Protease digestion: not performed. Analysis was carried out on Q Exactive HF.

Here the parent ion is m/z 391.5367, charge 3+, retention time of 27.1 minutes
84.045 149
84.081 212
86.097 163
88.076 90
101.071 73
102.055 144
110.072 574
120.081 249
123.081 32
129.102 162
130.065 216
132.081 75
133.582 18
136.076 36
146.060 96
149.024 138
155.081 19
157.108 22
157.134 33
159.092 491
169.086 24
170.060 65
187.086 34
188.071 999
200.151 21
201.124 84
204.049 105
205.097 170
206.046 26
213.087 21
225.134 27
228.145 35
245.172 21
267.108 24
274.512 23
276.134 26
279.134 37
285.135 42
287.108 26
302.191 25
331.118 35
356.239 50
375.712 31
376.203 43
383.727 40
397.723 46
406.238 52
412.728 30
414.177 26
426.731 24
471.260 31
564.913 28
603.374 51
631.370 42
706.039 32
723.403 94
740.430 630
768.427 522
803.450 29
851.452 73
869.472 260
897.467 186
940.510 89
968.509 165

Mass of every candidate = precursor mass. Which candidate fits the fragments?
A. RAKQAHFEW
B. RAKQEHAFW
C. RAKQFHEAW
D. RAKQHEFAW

Option C.

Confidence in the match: 99%
What each peak is: y1 (205.097); y2 (276.134); b2 (228.145); b3 (356.239); b5 (631.370); b6 (768.427); b7 (897.467); b8 (968.509); y1-H2O (187.086); b6-H2O(2+) (375.712); b6-NH3(2+) (376.203); a2 (200.151); a5 (603.374); a6 (740.430); a7 (869.472); a8 (940.510); internal FHE (414.177); imm E-H2O (84.045); imm K-NH3 (84.081); imm Q (101.071); imm E (102.055); imm H (110.072); imm F (120.081); imm W (159.092)